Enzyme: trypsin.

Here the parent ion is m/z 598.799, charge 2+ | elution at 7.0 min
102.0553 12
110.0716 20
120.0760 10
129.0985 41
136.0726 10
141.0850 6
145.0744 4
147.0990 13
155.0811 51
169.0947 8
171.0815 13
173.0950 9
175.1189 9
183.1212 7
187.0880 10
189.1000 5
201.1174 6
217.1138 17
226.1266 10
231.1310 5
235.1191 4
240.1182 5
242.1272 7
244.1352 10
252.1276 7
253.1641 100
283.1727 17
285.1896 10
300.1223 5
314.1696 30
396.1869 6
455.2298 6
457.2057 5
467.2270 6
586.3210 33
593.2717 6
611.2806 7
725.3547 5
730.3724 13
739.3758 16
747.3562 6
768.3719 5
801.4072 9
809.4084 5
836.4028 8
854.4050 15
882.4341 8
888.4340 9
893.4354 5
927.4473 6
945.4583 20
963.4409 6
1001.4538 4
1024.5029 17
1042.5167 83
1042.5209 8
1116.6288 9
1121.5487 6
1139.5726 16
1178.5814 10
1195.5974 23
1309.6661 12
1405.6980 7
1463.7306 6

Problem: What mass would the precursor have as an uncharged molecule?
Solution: 1195.583 Da; that is (m/z − 1.00728) times 2.

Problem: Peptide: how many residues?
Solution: Residue count: 14.

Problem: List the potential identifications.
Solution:
1. GPPGSAGSPGKDGL: 99%

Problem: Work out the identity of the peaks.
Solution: 155.0811 = b2 | 396.1869 = b5 | 457.2057 = int. PGSAGS | 467.2270 = b6 | 586.3210 = y6 | 593.2717 = b8-H2O | 611.2806 = b8 | 730.3724 = y8 | 747.3562 = b10-H2O | 801.4072 = y9 | 888.4340 = y10 | 893.4354 = b11 | 927.4473 = y11-H2O | 945.4583 = y11 | 1024.5029 = y12-H2O | 1042.5167 = y12 | 1121.5487 = y13-H2O | 1139.5726 = y13

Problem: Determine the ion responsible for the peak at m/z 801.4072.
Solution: At m/z 801.4072 the ion is y9, which denotes the last 9 residues (AGSPGKDGL), charge 1+.

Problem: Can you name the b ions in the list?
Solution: b2, b5, b6, b8 and b11.

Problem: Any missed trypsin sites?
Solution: The number of missed sites is 1: after K11.

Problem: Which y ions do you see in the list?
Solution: y6, y8, y9, y10, y11, y12 and y13.